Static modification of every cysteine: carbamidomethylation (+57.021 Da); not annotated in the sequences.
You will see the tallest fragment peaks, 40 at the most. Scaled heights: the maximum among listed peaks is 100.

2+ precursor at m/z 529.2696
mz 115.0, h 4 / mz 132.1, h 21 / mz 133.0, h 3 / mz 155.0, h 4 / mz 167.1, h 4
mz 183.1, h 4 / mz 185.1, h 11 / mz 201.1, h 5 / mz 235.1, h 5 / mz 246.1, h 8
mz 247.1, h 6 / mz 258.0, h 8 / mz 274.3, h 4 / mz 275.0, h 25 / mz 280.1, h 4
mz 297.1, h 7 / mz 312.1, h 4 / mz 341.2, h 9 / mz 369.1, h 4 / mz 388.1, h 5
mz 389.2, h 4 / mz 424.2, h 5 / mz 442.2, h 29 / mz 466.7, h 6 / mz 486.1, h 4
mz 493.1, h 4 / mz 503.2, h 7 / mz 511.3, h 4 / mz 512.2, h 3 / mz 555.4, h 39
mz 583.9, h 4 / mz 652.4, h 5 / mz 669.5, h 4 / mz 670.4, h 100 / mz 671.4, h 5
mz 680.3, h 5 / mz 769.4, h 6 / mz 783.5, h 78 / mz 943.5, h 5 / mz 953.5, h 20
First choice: NCIDITGVR(+10.01)
ID confidence: 99%
Modified residues: a heavy SILAC label on R9
Calculated mass: 1056.5261 Da
Mass error: -1.4 ppm
Cleavages seen: 7 of 8
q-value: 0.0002
Taxon: Homo sapiens
Neutral mass: 1056.525 Da
Order taken from the database: G7-V8
Annotation:
- 167.1: y1-H2O+
- 185.1: y1+
- 258.0: b2-NH3+
- 275.0: b2+
- 341.2: y3+
- 388.1: b3+
- 424.2: y4-H2O+
- 442.2: y4+
- 486.1: b4-NH3+
- 503.2: b4+
- 555.4: y5+
- 652.4: y6-H2O+
- 670.4: y6+
- 671.4: y6+ 13C
- 783.5: y7+
- 943.5: y8+

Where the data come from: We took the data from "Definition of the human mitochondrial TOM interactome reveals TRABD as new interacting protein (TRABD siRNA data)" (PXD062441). Species: Homo sapiens. The study maps the human mitochondrial TOM complex interactome and identifies TRABD as a new interactor. In this dataset, HEK293 cells were treated with TRABD siRNA or non-targeting siRNA, SILAC labelled, and lysates were mixed to measure the effect of TRABD knockdown on the cellular proteome, in four biological replicates with a label switch. Conditions of this sample: strain: HEK293 Flp-In T-REx; material: whole cell lysate; medium: SILAC DMEM high glucose with 10% dialyzed FBS; time: 72 h after siRNA transfection; silac mix: TRABD siRNA versus non-targeting siRNA. The sample was digested using trypsin. The peptide ions were fragmented by HCD; the mass spectrometer was Orbitrap Ascend. Fragment m/z values are accurate only to about 0.5.